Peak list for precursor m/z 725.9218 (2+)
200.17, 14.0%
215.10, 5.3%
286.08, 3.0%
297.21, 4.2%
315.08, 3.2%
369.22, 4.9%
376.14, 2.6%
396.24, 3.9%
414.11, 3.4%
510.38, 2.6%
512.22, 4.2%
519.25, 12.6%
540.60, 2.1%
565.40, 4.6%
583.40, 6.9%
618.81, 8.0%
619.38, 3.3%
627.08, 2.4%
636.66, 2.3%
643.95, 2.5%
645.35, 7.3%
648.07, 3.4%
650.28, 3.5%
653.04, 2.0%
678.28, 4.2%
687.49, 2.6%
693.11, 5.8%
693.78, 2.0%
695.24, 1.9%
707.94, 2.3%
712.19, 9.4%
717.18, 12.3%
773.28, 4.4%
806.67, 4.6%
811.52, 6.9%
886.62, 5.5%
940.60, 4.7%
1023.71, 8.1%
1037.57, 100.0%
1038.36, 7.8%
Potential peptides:
1. GVGTLHLKPTATQK - secure, 99%
Calculated mass: 1449.8304 Da
Error: -0.9 ppm
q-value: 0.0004
Taxon: Mus musculus
Order not fixed by the main ion series: G1-V2, G3-T4, P9-A11, T12-K14
Assigned peaks: 297.21 [b4-H2O], 315.08 [b4], 376.14 [y3], 565.40 [b6], 645.35 [y6], 648.07 [y12²⁺], 678.28 [b7], 717.18 [p-H2O²⁺], 806.67 [b8], 1023.71 [y9]

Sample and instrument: Biological source: Mus musculus. Digestion enzyme: trypsin. Tandem mass spectra were obtained on Orbitrap Eclipse by means of HCD fragmentation. MS2 resolution: low (0.5 m/z tolerance).